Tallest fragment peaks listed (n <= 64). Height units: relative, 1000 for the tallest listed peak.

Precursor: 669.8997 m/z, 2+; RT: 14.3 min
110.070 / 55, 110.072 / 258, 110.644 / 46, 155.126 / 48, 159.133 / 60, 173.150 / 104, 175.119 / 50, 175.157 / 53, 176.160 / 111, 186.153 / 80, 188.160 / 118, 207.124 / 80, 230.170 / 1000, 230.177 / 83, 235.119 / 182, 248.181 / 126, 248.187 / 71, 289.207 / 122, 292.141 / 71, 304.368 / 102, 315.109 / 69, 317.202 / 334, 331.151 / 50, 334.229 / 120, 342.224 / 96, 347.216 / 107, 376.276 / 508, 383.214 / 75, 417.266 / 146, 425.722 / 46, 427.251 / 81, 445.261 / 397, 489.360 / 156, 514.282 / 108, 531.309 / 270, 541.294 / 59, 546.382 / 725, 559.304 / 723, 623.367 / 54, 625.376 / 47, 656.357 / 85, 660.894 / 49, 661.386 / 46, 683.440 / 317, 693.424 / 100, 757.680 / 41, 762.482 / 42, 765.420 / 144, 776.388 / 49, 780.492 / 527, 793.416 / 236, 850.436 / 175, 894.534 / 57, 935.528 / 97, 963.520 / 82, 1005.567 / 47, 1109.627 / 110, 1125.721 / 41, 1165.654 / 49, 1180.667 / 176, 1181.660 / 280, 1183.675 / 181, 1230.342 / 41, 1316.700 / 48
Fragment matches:
- 230.170: cleaved tag
- 546.382: y3
- 559.304: b3
- 780.492: y5
- 376.276: y1
- 445.261: b2
- 317.202: b1
- 683.440: y4
- 531.309: a3
- 110.072: imm(H)
- 793.416: b5
- 235.119: internal PH
- 850.436: b6
- 489.360: y2
- 417.266: a2
- 765.420: a5
- 289.207: a1
- 935.528: a7
- 342.224: y4++
- 656.357: b4
- 963.520: b7
- 427.251: b2-H2O
- 207.124: internal PH-CO
- 292.141: internal PHG
- 541.294: b3-H2O
- 894.534: y6
- 660.894: parent-H2O++
- 776.388: b5-NH3
- 1005.567: y7-NH3
- 425.722: b6++
- 661.386: parent-NH3++
Suggested sequence: [TMT6plex]-SQNPHGLK[TMT6plex] (99%)
Theoretical neutral mass: 1337.7821 Da
Precursor mass error: +2.0 ppm
Matched intensity: 72%
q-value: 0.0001
Protein: Cullin-1 (CUL1, Q13616)
Organism: Homo sapiens
Precursor neutral mass: 1337.785 Da
Order taken from the database: none

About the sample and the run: This sample is of Homo sapiens origin. Sample conditions: run type: fraction series; material: cells; fraction: 8. Proteins were digested with trypsin. Instrument and fragmentation method: Q Exactive HF, HCD.